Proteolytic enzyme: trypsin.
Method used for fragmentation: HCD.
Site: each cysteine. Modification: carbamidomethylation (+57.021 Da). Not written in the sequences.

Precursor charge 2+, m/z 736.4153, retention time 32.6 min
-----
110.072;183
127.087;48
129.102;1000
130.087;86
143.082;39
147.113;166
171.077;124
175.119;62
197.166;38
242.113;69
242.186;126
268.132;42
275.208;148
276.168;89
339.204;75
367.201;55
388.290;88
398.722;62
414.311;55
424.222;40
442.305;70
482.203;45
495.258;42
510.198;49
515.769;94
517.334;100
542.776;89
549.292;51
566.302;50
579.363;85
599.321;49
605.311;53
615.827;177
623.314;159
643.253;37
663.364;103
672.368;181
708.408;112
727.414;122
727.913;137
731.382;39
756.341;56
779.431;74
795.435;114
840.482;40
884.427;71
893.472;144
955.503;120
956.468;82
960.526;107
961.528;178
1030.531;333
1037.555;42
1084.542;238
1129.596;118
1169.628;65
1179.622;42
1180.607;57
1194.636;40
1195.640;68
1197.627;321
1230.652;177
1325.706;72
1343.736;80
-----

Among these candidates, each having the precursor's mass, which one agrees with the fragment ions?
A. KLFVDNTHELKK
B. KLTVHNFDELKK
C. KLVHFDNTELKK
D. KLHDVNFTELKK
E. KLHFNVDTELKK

It is B, KLTVHNFDELKK.

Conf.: confident
Explained peaks: y1-H2O = 129.102; y8 = 1030.531; b10 = 1197.627; b9 = 1084.542; immonium H = 110.072; y11++ = 672.368; y10++ = 615.827; y10 = 1230.652; y1 = 147.113; y2 = 275.208; y7 = 893.472; p-NH3++ = 727.913; b2 = 242.186; p-H2O++ = 727.414; b8 = 955.503; y9 = 1129.596; b11++ = 663.364; y4 = 517.334; y8++ = 515.769; b9++ = 542.776; y3 = 388.290; y1-NH3 = 130.087; b5 = 579.363; y11 = 1343.736; y6 = 779.431; b11 = 1325.706; b4 = 442.305; a10 = 1169.628; b10-NH3 = 1180.607; b10++ = 599.321; b10-H2O = 1179.622; b7 = 840.482